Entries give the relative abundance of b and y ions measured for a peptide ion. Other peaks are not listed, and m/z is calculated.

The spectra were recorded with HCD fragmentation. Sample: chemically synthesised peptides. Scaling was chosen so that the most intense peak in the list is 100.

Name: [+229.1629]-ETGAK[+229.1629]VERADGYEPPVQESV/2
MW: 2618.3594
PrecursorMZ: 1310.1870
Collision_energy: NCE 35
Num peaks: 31
118.086 1 y_1
205.118 4 y_2
359.213 13 b_1
460.260 5 b_2
462.219 3 y_4
517.282 3 b_3
588.319 4 b_4
658.341 7 y_6
755.393 100 y_7
758.430 64 b_10++
786.941 4 b_11++
868.473 12 b_12++
932.994 64 b_13++
945.577 9 b_5
981.520 30 b_14++
1030.047 10 b_15++
1044.645 3 b_6
1079.581 15 b_16++
1080.560 2 y_18++
1104.521 2 y_10
1131.084 5 y_19++
1143.610 23 b_17++
1173.688 5 b_7
1208.131 16 b_18++
1251.647 6 b_19++
1400.826 2 b_9
1446.686 4 y_13
1515.853 18 b_10
1575.729 2 y_14
1735.938 3 b_12
1864.980 10 b_13

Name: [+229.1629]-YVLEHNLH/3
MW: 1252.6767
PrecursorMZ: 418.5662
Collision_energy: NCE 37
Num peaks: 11
156.077 62 y_1
260.635 12 y_4++
269.161 9 y_2
383.204 14 y_3
393.234 100 b_1
436.247 13 b_5++
492.302 86 b_2
520.263 8 y_4
605.386 29 b_3
649.305 3 y_5
734.429 27 b_4

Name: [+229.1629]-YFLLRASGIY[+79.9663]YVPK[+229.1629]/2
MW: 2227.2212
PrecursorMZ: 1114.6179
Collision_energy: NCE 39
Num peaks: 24
376.276 10 y_1
393.234 6 b_1
473.328 100 y_2
540.302 6 b_2
572.397 6 y_3
625.877 2 b_9++
653.386 7 b_3
731.886 1 y_10++
735.460 2 y_4
747.391 4 b_10++
766.470 5 b_4
788.429 1 y_11++
828.923 5 b_11++
844.971 1 y_12++
878.457 3 b_12++
918.505 1 y_13++
922.571 6 b_5
978.490 1 y_5
993.608 2 b_6
1080.640 2 b_7
1137.662 1 b_8
1148.595 1 y_7
1250.746 1 b_9
1755.907 2 b_12

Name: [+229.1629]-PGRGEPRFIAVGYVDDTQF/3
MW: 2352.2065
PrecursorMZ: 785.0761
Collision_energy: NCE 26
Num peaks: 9
166.086 17 y_1
294.145 17 y_2
363.708 33 b_5++
815.457 33 b_13++
864.991 33 b_14++
922.504 33 b_15++
980.018 100 b_16++
1030.542 50 b_17++
1094.571 17 b_18++

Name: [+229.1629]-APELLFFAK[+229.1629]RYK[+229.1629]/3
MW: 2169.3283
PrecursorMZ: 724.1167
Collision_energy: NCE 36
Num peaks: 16
301.207 100 b_1
376.276 40 y_1
526.853 4 y_4++
527.303 13 b_3
539.339 9 y_2
562.371 4 y_5++
640.387 9 b_4
709.440 13 y_7++
738.455 4 b_9++
753.471 9 b_5
765.982 7 y_8++
816.505 4 b_10++
822.524 16 y_9++
887.045 2 y_10++
900.539 4 b_6
935.571 93 y_11++

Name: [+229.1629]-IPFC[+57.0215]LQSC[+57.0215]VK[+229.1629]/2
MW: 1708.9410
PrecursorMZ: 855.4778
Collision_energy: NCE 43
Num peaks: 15
343.254 100 b_1
376.276 77 y_1
440.307 8 b_2
475.344 31 y_2
587.375 9 b_3
635.375 26 y_3
722.407 43 y_4
747.406 11 b_4
850.465 13 y_5
860.490 4 b_5
963.549 7 y_6
988.549 3 b_6
1123.580 4 y_7
1270.649 3 y_8
1367.701 5 y_9

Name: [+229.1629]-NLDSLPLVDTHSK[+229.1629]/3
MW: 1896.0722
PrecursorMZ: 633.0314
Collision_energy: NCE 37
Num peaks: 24
300.687 35 y_3++
344.213 7 b_1
351.211 22 y_4++
376.276 69 y_1
408.724 11 y_5++
457.297 9 b_2
458.258 10 y_6++
463.308 98 y_2
563.327 16 y_8++
572.324 29 b_3
600.367 41 y_3
659.356 60 b_4
701.414 25 y_4
717.893 2 b_11++
761.409 3 b_12++
772.440 100 b_5
816.441 31 y_5
869.493 13 b_6
915.510 12 y_6
982.577 19 b_7
1028.594 5 y_7
1081.646 3 b_8
1125.646 7 y_8
1196.672 7 b_9

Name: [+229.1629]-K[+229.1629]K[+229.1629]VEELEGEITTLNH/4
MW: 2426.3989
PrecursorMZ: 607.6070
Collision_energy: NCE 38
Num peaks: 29
156.077 100 y_1
270.120 29 y_2
294.218 2 b_1++
315.567 2 b_2+++
348.590 3 b_3+++
383.204 7 y_3
391.604 14 b_4+++
434.618 47 b_5+++
472.313 17 b_6+++
472.847 4 b_2++
484.251 8 y_4
515.327 28 b_7+++
522.381 4 b_3++
534.334 31 b_8+++
577.348 81 b_9+++
585.299 12 y_5
586.902 12 b_4++
615.043 10 b_10+++
648.726 2 b_11+++
651.423 32 b_5++
698.383 3 y_6
707.965 12 b_6++
758.117 1 b_14+++
772.487 21 b_7++
800.997 23 b_8++
865.519 69 b_9++
884.447 1 y_8
922.061 10 b_10++
972.585 3 b_11++

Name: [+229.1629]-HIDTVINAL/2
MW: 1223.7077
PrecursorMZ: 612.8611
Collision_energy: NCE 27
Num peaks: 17
132.102 5 y_1
203.139 12 y_2
317.182 15 y_3
348.698 21 b_4++
367.229 8 b_1
398.232 51 b_5++
430.266 5 y_4
454.774 39 b_6++
480.313 3 b_2
511.795 100 b_7++
547.314 79 b_8++
595.340 11 b_3
696.388 13 b_4
795.456 67 b_5
908.540 45 b_6
1022.583 10 b_7
1093.620 2 b_8

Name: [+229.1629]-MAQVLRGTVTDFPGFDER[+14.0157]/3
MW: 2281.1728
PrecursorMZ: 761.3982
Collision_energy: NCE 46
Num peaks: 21
189.135 57 y_1
318.177 100 y_2
361.211 19 b_1
432.248 23 b_2
433.204 4 y_3
464.784 2 b_6++
543.818 3 b_8++
560.306 53 b_3
580.273 1 y_4
593.352 2 b_9++
637.294 5 y_5
643.876 1 b_10++
659.375 30 b_4
701.390 25 b_11++
734.347 7 y_6
772.459 23 b_5
881.415 11 y_7
996.442 2 y_8
1097.490 1 y_9
1354.627 1 y_12
1401.772 2 b_11

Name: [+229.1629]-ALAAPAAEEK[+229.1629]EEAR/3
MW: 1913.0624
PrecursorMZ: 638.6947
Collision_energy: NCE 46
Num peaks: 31
175.119 47 y_1
246.156 60 y_2
301.207 79 b_1
375.199 16 y_3
414.291 73 b_2
431.253 4 y_5++
485.328 100 b_3
495.775 4 y_6++
504.241 6 y_4
556.366 90 b_4
560.296 1 y_7++
595.814 2 y_8++
631.333 2 y_9++
653.418 2 b_5
679.859 13 y_10++
705.922 1 b_10++
715.378 5 y_11++
724.456 10 b_6
750.896 2 y_12++
795.493 5 b_7
807.438 1 y_13++
861.499 7 y_5
924.535 2 b_8
990.542 5 y_6
1053.578 2 b_9
1119.584 3 y_7
1190.621 4 y_8
1261.659 5 y_9
1358.711 15 y_10
1429.748 3 y_11
1500.786 3 y_12

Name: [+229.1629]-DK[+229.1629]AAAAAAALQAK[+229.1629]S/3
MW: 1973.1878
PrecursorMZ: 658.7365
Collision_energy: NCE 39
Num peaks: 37
106.050 1 y_1
345.197 14 b_1
351.731 7 b_2++
387.250 13 b_3++
422.768 39 b_4++
423.766 2 y_6++
458.287 65 b_5++
459.285 3 y_7++
463.308 27 y_2
493.805 91 b_6++
494.803 6 y_8++
529.324 100 b_7++
530.322 7 y_9++
534.345 38 y_3
564.843 80 b_8++
565.840 8 y_10++
600.361 47 b_9++
601.359 5 y_11++
656.903 5 b_10++
662.403 22 y_4
702.455 2 b_2
720.932 3 b_11++
773.492 3 b_3
775.488 12 y_5
844.529 4 b_4
846.525 7 y_6
915.566 5 b_5
917.562 5 y_7
986.604 5 b_6
988.599 4 y_8
1057.641 4 b_7
1059.636 2 y_9
1128.678 5 b_8
1130.673 2 y_10
1199.715 4 b_9
1201.710 1 y_11
1312.799 1 b_10

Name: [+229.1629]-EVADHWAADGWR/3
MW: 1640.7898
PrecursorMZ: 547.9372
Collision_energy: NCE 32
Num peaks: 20
175.119 9 y_1
359.213 3 b_1
391.206 60 b_5++
418.220 39 y_3
431.204 2 y_7++
458.281 5 b_2
484.245 25 b_6++
499.733 7 y_8++
519.764 20 b_7++
529.318 15 b_3
533.247 10 y_4
555.282 4 b_8++
604.284 42 y_5
612.796 7 b_9++
641.307 4 b_10++
642.299 1 y_11++
644.345 100 b_4
675.321 92 y_6
781.404 44 b_5
861.400 45 y_7

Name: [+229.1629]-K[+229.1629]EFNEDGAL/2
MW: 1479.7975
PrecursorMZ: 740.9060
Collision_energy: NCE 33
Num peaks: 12
132.102 2 y_1
203.139 2 y_2
489.295 7 b_4++
553.816 15 b_5++
587.428 3 b_1
611.329 100 b_6++
639.840 45 b_7++
675.359 53 b_8++
716.471 2 b_2
977.582 1 b_4
1106.625 1 b_5
1221.652 1 b_6